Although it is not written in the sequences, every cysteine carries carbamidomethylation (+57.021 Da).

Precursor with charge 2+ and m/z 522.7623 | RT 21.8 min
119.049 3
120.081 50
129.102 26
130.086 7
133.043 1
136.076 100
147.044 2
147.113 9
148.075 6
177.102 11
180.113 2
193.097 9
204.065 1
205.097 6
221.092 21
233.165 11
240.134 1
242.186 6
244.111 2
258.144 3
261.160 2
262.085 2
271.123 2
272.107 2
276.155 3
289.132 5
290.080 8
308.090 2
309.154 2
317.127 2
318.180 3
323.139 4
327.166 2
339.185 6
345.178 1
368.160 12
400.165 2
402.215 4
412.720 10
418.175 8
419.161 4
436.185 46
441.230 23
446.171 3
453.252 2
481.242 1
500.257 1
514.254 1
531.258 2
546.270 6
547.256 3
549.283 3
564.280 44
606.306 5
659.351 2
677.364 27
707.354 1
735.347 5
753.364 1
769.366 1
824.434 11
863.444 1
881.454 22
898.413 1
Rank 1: YGFIKCEK - 0.99
PTMs: only the fixed ones
Elemental formula: C48H73N11O13S
Theoretical neutral mass: 1043.5110 Da
Precursor mass error: -0.9 ppm
Matched intensity: 91%
Residues the ladder does not order: none
Peaks accounted for:
- 147.113: y1
- 276.155: y2
- 436.185: y3
- 564.280: y4
- 677.364: y5
- 339.185: y5(2+)
- 824.434: y6
- 412.720: y6(2+)
- 881.454: y7
- 441.230: y7(2+)
- 221.092: b2
- 368.160: b3
- 481.242: b4
- 769.366: b6
- 898.413: b7
- 129.102: y1-H2O
- 130.086: y1-NH3
- 258.144: y2-H2O
- 418.175: y3-H2O
- 419.161: y3-NH3
- 546.270: y4-H2O
- 547.256: y4-NH3
- 659.351: y5-H2O
- 863.444: y7-H2O
- 193.097: a2
- 453.252: a4
- 514.254: precursor-NH3(2+)
- 177.102: internal GF-CO
- 205.097: internal GF
- 233.165: internal FI-CO
- 242.186: internal IK
- 261.160: internal FI
- 262.085: internal CE-CO
- 289.132: internal KC
- 290.080: internal CE
- 318.180: internal GFI
- 402.215: internal IKC
- 531.258: internal IKCE
- 549.283: internal FIKC
- 120.081: imm(F)
- 133.043: imm(C(cam))
- 136.076: imm(Y)

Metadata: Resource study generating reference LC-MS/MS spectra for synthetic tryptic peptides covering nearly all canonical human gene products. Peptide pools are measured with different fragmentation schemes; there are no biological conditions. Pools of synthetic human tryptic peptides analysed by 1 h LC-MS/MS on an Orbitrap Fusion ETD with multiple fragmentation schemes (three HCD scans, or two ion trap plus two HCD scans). Experimental condition: run type: standard. Precursor fragmentation: HCD. The peptides are synthetic standards.